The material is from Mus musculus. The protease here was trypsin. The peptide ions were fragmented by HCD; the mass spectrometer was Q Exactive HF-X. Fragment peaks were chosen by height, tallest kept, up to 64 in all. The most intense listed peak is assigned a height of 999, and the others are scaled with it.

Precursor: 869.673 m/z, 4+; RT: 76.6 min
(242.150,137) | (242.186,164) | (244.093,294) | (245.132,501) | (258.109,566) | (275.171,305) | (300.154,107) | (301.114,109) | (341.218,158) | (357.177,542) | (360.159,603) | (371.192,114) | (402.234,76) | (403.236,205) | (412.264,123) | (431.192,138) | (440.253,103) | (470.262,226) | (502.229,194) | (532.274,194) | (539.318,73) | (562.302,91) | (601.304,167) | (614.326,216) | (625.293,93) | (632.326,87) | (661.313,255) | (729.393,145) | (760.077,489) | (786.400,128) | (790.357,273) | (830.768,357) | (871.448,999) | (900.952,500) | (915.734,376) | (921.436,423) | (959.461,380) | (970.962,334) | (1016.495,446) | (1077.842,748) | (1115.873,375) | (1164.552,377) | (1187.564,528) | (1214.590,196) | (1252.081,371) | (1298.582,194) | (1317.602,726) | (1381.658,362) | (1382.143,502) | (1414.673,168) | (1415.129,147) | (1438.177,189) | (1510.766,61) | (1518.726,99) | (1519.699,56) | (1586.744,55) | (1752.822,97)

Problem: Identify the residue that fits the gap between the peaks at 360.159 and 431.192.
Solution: With a residue mass of 71.037, alanine (A) matches the gap of 71.033.

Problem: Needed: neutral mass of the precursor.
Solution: Take the m/z, subtract 1.00728, multiply what remains by 4, and you get 3474.663 Da.

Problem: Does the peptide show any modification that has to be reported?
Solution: No modifications to list.

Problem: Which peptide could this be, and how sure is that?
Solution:
1. MLDAAVIKMEGGTENDLRILEQEEEEEQAGK, probability 99%

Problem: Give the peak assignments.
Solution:
ion	m/z
internal AAV	242.150
internal IK	242.186
internal EN	244.093
b2	245.132
internal EQ	258.109
y3	275.171
internal LDA	300.154
internal DAAV	357.177
b3	360.159
internal LEQ	371.192
y4	403.236
b4	431.192
b5	502.229
y5	532.274
b6	601.304
y6	661.313
y7	790.357
y15²⁺	900.952
y24³⁺	921.436
y29³⁺	1077.842
y21²⁺	1187.564
y22²⁺	1252.081
y23²⁺	1317.602
y24²⁺	1381.658
y25²⁺	1438.177